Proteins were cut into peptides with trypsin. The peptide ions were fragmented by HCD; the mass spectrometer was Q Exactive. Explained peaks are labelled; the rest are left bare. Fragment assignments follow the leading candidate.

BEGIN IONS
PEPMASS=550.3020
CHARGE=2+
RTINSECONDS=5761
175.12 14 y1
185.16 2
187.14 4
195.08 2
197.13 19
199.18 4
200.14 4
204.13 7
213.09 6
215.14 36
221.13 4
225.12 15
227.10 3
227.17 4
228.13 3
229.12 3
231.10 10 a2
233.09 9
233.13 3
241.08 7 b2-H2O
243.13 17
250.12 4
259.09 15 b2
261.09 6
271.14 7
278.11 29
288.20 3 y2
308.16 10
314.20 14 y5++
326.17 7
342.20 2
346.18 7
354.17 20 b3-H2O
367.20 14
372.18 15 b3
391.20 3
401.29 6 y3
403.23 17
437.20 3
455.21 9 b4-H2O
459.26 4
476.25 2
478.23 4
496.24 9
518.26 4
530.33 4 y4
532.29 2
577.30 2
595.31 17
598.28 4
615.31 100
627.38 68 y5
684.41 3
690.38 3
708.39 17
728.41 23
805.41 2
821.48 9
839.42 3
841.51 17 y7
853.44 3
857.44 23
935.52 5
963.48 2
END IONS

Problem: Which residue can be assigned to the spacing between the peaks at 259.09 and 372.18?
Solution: Delta = 113.09; match: leucine or isoleucine (L/I) (residue mass 113.08).

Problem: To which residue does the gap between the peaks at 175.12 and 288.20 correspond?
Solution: For a gap of 113.08, the match is leucine or isoleucine (L/I), with residue mass 113.08.

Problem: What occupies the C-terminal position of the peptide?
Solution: R, arginine.

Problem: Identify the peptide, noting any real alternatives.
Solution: EELTPEILR
Probability: 0.99
Probably co-isolated: ELEIPDVER, charge 2, m/z 550.28; its peaks: b2 243.13, y3 403.23, y4 518.26, y5 615.31, y7 857.44